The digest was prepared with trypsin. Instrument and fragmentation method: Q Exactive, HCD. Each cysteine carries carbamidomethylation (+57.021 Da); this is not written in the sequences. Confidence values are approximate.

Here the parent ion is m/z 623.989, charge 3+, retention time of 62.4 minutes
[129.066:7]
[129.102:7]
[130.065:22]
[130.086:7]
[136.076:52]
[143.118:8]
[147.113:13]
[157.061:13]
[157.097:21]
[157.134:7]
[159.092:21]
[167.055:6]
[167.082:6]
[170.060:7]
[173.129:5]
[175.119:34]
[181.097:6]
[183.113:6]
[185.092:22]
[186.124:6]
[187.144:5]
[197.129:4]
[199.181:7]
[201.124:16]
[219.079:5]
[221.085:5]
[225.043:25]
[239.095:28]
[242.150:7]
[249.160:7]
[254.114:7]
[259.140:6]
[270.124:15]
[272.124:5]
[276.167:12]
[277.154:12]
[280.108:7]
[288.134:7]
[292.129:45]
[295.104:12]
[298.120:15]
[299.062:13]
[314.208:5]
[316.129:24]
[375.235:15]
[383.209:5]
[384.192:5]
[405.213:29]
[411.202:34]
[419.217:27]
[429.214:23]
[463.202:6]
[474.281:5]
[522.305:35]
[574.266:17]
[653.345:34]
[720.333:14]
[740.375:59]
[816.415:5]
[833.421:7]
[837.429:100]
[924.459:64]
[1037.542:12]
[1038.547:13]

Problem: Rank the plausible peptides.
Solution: EWLYQLLSPSMFVTR
Estimated probability: 99%

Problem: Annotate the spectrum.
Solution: 175.119 (y1+), 276.167 (y2+), 375.235 (y3+), 522.305 (y4+), 653.345 (y5+), 740.375 (y6+), 837.429 (y7+), 419.217 (y7++), 924.459 (y8+), 1037.542 (y9+), 316.129 (b2+), 429.214 (b3+), 720.333 (b5+), 833.421 (b6+), 259.140 (y2-NH3+), 298.120 (b2-H2O+), 411.202 (b3-H2O+), 574.266 (b4-H2O+), 288.134 (a2+), 157.097 (int SP-CO), 167.082 (int SP-H2O), 173.129 (int LS-CO), 183.113 (int LS-H2O), 185.092 (int SP), 201.124 (int LS), 219.079 (int SM), 242.150 (int QL), 249.160 (int LY-CO), 254.114 (int SPS-H2O), 272.124 (int SPS), 277.154 (int LY), 292.129 (int YQ), 314.208 (int LLS), 405.213 (int LYQ), 463.202 (int PSMF), 136.076 (imm Y), 159.092 (imm W), 1038.547 (y9+ isotope)

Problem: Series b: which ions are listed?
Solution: b2, b3, b5 and b6.

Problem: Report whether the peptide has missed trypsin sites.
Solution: Zero missed sites.